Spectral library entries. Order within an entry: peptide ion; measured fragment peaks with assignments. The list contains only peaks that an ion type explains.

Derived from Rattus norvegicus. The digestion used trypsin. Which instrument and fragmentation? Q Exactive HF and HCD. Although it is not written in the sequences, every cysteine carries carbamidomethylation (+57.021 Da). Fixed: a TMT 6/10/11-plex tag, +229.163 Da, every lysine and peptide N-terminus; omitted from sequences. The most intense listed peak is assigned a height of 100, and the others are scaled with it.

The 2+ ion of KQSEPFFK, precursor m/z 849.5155
230.171[100] intact tag
376.276[79] y1
523.345[18] y2
587.433[29] b1
715.486[16] b2
767.469[58] y4
802.520[9] b3
840.497[21] parent-H2O++
903.563[13] a4
931.562[52] b4
983.535[12] y6
1111.599[14] y7
1175.669[8] b6
1322.747[8] b7
Chance of being right: 99%

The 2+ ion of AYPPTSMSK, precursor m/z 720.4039
230.171[33] intact tag
273.214[14] a1
301.207[66] b1
376.276[10] y1
436.278[24] a2
463.308[10] y2
464.271[98] b2
488.773[30] y7++
561.327[6] b3
594.347[4] y3
681.383[9] y4
782.430[5] y5
879.484[24] y6
958.532[3] y7-H2O
976.535[100] y7
1139.595[15] y8
Chance of being right: 99%